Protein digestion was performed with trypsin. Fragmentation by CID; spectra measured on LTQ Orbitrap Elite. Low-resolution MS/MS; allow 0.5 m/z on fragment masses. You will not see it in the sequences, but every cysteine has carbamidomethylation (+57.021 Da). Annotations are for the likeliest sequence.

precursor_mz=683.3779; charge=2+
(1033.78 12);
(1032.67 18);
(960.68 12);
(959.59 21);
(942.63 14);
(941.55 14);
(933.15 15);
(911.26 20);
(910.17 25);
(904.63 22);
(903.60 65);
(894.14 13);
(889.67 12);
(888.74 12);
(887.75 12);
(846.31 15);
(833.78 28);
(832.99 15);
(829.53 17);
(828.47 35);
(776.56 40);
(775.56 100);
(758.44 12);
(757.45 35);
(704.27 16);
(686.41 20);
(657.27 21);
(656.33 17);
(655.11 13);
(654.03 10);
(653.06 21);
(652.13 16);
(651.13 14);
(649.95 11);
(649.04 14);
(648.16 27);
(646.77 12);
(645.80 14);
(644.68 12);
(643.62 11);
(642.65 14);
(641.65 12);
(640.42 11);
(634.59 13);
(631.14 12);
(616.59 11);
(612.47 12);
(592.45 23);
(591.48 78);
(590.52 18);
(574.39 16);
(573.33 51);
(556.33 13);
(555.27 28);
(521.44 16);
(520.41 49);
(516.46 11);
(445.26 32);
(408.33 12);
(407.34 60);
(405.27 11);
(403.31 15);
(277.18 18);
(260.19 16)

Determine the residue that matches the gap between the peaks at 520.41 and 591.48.
The spacing of 71.07 matches alanine (A), whose residue mass is 71.04.

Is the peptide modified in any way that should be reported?
None to report.

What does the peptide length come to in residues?
Number of residues: 12.

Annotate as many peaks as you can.
260.19: y2 | 407.34: y3 | 520.41: y4 | 591.48: y5 | 775.56: y7 | 903.60: y8 | 1032.67: y9 | 590.52: y10²⁺ | 959.59: b9 | 445.26: b4-H2O | 573.33: b5-H2O | 686.41: b6-H2O | 757.45: b7-H2O | 828.47: b8-H2O | 941.55: b9-H2O | 408.33: y3 iso1 | 521.44: y4 iso1 | 592.45: y5 iso1 | 776.56: y7 iso1 | 829.53: b8-H2O iso1 | 904.63: y8 iso1 | 960.68: b9 iso1 | 1033.78: y9 iso1

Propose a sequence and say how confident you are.
EGFEQIAALFLK (0.99)

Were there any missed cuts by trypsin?
Zero missed sites.

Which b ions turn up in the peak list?
b9.

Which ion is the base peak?
That's y7 at m/z 775.56, in other words the last 7 residues (IAALFLK), charge 1+.